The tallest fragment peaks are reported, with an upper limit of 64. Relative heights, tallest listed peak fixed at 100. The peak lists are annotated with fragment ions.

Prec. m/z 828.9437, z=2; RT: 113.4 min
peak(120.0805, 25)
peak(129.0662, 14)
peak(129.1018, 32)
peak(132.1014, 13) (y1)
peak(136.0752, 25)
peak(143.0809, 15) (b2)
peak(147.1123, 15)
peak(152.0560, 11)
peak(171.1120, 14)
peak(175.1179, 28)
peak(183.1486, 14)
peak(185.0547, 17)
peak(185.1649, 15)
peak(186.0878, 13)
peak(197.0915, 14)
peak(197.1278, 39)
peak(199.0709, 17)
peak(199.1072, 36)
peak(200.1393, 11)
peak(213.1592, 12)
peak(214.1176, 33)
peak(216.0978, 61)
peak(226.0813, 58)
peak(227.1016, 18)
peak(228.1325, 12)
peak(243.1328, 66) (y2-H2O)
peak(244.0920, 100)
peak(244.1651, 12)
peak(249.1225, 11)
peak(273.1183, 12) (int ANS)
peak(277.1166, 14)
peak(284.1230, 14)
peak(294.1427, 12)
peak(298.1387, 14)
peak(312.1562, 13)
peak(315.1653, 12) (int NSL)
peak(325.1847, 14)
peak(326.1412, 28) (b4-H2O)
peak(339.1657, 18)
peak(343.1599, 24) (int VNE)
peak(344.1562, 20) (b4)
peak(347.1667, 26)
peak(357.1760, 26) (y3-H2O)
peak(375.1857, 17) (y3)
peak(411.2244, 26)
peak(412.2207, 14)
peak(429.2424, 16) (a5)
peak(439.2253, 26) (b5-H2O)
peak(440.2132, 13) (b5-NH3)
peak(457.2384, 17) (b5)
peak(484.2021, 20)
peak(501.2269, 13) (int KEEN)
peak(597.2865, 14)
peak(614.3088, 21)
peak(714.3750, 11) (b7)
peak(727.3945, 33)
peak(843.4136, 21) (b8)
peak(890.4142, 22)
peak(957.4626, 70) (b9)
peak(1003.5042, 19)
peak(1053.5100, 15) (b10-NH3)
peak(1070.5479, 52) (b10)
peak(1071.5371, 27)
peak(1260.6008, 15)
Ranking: {"AANSLKEENLLVNEI": "high"}
Modifications: none | Formula: C71H121N19O26 | Calculated monoisotopic mass: 1655.8730 Da | Share of listed intensity explained: 33% | Bond coverage: 9 of 14 | Protein match: Sigma 54 modulation protein (PMI0391, B4EUX2) | Measured neutral mass: 1655.873 Da | Stretches of unproven order: N3-S4, K6-E7, L11-V12, N13-E14

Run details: The study's record names Candida albicans and Proteus mirabilis HI4320. Recorded for this sample: strain: HI4320; medium: KBM cell culture medium; treatment: none (unconditioned medium); time: 5 h. The digest was prepared with trypsin. MS/MS acquired on Q Exactive HF.